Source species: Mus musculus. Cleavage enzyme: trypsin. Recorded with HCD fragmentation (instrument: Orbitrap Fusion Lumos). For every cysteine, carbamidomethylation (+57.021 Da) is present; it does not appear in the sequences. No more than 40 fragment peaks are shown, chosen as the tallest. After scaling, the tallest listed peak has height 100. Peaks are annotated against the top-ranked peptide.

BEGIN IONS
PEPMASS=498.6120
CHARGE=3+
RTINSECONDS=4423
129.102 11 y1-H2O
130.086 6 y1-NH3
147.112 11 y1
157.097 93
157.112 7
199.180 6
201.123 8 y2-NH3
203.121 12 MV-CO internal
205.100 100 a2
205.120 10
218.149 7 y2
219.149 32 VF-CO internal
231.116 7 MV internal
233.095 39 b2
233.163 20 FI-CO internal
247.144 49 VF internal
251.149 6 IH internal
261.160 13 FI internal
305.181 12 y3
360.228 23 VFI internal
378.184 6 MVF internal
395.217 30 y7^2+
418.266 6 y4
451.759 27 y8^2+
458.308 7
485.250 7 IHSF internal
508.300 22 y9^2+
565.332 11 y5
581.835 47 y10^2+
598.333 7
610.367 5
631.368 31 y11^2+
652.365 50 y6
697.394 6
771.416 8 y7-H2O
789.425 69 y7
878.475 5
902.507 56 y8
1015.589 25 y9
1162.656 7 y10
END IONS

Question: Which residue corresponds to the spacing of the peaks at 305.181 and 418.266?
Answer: The observed gap, 113.085, agrees with the residue mass of leucine or isoleucine (L/I), 113.084.

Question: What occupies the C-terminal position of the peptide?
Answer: K = lysine.

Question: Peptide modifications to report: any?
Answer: No reportable modification.

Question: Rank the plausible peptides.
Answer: TMVFIIHSFLSAK - 99%

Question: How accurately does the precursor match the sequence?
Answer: The expected m/z is 498.6110, making the error +2.0 ppm.

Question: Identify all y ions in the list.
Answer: y1, y2, y3, y4, y5, y6, y7, y8, y9, y10 and y11.

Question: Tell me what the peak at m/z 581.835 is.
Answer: The peak at m/z 581.835 belongs to y10^2+, i.e. the last 10 residues (FIIHSFLSAK), charge 2+.